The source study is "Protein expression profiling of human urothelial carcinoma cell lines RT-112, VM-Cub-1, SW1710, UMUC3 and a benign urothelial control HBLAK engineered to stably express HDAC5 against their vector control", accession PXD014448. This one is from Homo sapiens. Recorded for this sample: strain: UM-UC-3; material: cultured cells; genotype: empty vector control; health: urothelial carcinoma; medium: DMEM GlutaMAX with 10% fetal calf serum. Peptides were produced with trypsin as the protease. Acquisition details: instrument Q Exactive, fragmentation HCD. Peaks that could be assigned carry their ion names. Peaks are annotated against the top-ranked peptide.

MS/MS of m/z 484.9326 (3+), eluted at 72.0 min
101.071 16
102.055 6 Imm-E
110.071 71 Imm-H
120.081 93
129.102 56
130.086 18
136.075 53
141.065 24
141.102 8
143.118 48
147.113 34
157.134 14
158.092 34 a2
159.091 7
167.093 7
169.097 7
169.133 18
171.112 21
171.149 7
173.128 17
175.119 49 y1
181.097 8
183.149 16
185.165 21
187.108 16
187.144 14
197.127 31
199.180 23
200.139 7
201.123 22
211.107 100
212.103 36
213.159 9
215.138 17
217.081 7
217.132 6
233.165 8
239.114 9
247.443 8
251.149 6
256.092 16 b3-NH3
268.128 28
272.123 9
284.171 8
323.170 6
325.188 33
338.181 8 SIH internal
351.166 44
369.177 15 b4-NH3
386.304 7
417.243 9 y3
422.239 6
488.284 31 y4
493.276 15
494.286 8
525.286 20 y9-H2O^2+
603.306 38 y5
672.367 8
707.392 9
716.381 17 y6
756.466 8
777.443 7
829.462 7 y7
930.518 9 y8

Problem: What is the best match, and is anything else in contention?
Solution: NASIHTLLDALER
Certainty: confident

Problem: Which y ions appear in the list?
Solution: y1, y3, y4, y5, y6, y7 and y8.

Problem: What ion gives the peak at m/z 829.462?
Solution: That's y7 at m/z 829.462, in other words the last 7 residues (LLDALER), charge 1+.

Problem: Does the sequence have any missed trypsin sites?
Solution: Zero missed sites.